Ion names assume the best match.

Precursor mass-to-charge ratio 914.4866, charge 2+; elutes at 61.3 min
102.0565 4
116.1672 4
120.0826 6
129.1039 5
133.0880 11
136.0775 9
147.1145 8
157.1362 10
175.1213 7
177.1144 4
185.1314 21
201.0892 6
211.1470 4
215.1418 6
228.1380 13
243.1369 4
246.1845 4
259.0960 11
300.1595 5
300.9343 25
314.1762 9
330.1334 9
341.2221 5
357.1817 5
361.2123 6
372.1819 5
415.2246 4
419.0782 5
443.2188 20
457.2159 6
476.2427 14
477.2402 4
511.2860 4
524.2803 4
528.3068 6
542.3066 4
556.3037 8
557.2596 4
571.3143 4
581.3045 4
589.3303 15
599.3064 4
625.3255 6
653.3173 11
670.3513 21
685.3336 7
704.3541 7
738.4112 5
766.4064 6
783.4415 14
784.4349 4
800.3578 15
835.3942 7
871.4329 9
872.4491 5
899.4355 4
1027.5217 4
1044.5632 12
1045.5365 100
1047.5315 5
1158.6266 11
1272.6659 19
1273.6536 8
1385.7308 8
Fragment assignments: 147.1145: y1+; 246.1845: y2+; 361.2123: y3+; 476.2427: y4+; 589.3303: y5+; 704.3541: y6+; 835.3942: y7+; 1045.5365: y9+; 1158.6266: y10+; 1272.6659: y11+; 1385.7308: y12+; 185.1314: b2+; 314.1762: b3+; 443.2188: b4+; 556.3037: b5+; 670.3513: b6+; 783.4415: b7+; 129.1039: y1-H2O+; 571.3143: y5-H2O+; 1027.5217: y9-H2O+; 653.3173: b6-NH3+; 766.4064: b7-NH3+; 157.1362: a2+; 415.2246: a4+; 528.3068: a5+; 201.0892: int. AE; 211.1470: int. IP; 215.1418: int. EL-CO; 228.1380: int. LN; 243.1369: int. EL; 259.0960: int. EE; 330.1334: int. AEE; 341.2221: int. LNI; 357.1817: int. ELN; 372.1819: int. EEL; 457.2159: int. PLMD; 685.3336: int. PLMDLN[Deamidated]; 102.0565: imm E
Shortlist:
#1 LAEELNIPLMDLN[Deamidated]DVK: 99%
Mods: deamidation on N13
Monoisotopic mass: 1826.9336 Da
Precursor error: +13.7 ppm
Share of listed intensity explained: 71%
Backbone bonds with an ion: 13 of 15
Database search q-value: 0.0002
Source protein: Ribose-5-phosphate isomerase A (rpiA, A0A1D2L1I5)
Protein's organism: Brochothrix thermosphacta
Precursor neutral mass: 1826.959 Da

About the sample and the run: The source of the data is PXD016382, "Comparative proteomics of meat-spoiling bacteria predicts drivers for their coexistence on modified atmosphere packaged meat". The peptides result from digestion with trypsin. The mass spectrometer used was Q Exactive HF-X, with HCD as the fragmentation method.